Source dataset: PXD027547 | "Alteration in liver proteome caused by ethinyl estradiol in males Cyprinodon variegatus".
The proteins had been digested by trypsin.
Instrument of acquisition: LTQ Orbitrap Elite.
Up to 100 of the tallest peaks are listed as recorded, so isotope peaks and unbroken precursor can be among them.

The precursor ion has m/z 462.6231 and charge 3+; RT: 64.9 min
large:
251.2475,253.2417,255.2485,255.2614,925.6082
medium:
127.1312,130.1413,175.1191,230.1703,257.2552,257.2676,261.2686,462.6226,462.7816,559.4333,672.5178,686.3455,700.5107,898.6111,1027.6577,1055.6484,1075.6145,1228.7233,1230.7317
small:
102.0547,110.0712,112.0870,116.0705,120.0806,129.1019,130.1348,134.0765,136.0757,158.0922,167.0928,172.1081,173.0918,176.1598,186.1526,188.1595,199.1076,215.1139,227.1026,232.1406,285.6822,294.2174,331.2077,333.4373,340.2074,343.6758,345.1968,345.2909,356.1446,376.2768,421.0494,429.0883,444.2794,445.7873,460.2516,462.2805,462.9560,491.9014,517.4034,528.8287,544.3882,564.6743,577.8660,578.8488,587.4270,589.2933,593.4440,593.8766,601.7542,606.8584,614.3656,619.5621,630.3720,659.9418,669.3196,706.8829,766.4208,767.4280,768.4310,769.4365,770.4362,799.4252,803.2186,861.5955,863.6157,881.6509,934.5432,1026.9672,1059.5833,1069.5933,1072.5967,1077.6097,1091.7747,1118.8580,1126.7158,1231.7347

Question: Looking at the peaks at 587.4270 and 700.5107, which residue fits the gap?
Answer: Peak-to-peak difference 113.0837; matches leucine or isoleucine (L/I), residue mass 113.0841.

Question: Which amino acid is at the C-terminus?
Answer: R, arginine.

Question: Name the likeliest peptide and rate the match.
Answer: [TMT6plex]-K[TMT6plex]LPEEVGR
ID confidence: very high
Next best: none close

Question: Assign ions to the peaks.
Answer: 102.0547 (imm(E)) | 112.0870 (imm(R-NH3)) | 127.1312 (reporter) | 130.1348 (reporter) | 130.1413 (reporter) | 158.0922 (y1-NH3) | 175.1191 (y1) | 215.1139 (y2-NH3) | 230.1703 (cleaved tag) | 232.1406 (y2) | 294.2174 (b1 2+) | 331.2077 (y3) | 343.6758 (y6 2+) | 460.2516 (y4) | 462.6226 (prec 3+) | 462.9560 (prec 3+ M+1) | 559.4333 (a1) | 577.8660 (b6 2+) | 587.4270 (b1) | 589.2933 (y5) | 669.3196 (y6-NH3) | 672.5178 (a2) | 686.3455 (y6) | 700.5107 (b2) | 799.4252 (y7) | 1027.6577 (a5) | 1055.6484 (b5)